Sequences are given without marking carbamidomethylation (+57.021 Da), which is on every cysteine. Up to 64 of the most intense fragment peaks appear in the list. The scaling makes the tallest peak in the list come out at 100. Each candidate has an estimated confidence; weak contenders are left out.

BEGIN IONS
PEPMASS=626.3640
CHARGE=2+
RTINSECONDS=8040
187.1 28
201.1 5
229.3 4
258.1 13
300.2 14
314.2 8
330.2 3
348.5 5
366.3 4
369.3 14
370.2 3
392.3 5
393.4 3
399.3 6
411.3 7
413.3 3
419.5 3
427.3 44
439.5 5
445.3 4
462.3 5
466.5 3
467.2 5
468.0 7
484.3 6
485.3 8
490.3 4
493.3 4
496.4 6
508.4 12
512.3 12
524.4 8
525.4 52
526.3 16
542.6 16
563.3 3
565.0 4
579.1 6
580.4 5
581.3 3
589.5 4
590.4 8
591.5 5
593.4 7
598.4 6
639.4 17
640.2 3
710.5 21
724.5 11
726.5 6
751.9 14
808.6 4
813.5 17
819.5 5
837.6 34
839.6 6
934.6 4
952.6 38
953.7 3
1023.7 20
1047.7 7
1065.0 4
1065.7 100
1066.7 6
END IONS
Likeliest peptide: DIPLSIAEILPA
Conf.: 99%
Matched intensity: 51%; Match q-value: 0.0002; Taxon: Schizosaccharomyces pombe; Neutral mass: 1250.713 Da
Matched peaks: y2 187.1; y3 300.2; y4 413.3; y5 542.6; y7 726.5; y8 813.5; y10 1023.7; b2 229.3; b5 526.3; b6 639.4; b7 710.5; b8 839.6; b9 952.6; b10 1065.7; y5-H2O 524.4; b5-H2O 508.4; b9-H2O 934.6; b10-H2O 1047.7; a2 201.1; a4 411.3; b6 isotope 640.2; b9 isotope 953.7; b10 isotope 1066.7

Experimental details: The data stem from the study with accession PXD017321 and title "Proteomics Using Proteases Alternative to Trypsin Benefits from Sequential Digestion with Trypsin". The sample was taken from Schizosaccharomyces pombe OY26. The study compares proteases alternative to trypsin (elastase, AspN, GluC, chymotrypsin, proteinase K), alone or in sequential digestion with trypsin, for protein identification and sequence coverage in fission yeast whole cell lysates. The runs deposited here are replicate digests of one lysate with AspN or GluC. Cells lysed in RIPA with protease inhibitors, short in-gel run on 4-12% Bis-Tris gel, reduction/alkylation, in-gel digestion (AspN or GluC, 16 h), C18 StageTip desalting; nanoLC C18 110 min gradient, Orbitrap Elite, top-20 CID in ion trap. Recorded for this sample: strain: oy26; material: whole cell lysate; extract: in-gel digest with AspN. The peptides come from proteins digested with Asp-N. Note that the data were acquired on LTQ Orbitrap Elite with CID fragmentation. Expect fragment mass errors of up to 0.5 m/z.